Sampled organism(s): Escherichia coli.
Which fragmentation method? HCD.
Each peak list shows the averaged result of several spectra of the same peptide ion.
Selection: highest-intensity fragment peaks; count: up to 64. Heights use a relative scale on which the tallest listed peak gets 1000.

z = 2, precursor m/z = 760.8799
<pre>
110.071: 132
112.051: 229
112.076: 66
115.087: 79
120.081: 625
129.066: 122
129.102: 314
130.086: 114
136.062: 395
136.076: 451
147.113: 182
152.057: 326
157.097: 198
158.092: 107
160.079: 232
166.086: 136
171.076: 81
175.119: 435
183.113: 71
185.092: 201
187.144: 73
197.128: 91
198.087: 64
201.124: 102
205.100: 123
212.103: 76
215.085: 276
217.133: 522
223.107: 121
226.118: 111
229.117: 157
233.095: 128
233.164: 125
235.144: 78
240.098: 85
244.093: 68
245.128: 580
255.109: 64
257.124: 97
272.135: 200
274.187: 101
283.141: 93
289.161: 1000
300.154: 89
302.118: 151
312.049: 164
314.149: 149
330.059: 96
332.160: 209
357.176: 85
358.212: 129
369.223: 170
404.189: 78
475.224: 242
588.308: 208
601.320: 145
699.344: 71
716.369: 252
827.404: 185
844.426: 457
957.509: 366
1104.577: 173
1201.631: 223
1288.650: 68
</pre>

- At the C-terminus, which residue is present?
  R, that is, arginine.

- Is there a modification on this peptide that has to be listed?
  No, nothing to report.

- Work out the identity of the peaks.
  175.119 y1+; 289.161 y2+; 404.189 y3+; 475.224 y4+; 588.308 y5+; 716.369 y6+; 844.426 y7+; 957.509 y8+; 1104.577 y9+; 1201.631 y10+; 601.320 y10++; 233.095 b2+; 158.092 y1-NH3+; 272.135 y2-NH3+; 699.344 y6-NH3+; 827.404 y7-NH3+; 215.085 b2-H2O+; 302.118 b3-H2O+; 205.100 a2+; 157.097 int. SP-CO; 185.092 int. SP; 217.133 int. PF-CO; 245.128 int. PF; 257.124 int. QQ; 300.154 int. IAD; 314.149 int. SPF-H2O; 332.160 int. SPF; 358.212 int. PFI; 120.081 immonium F

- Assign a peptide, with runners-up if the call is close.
  1. MTSPFIQQIADNR [0.99]

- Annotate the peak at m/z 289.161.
  At m/z 289.161 the ion is y2+, which denotes the last 2 residues (NR), charge 1+.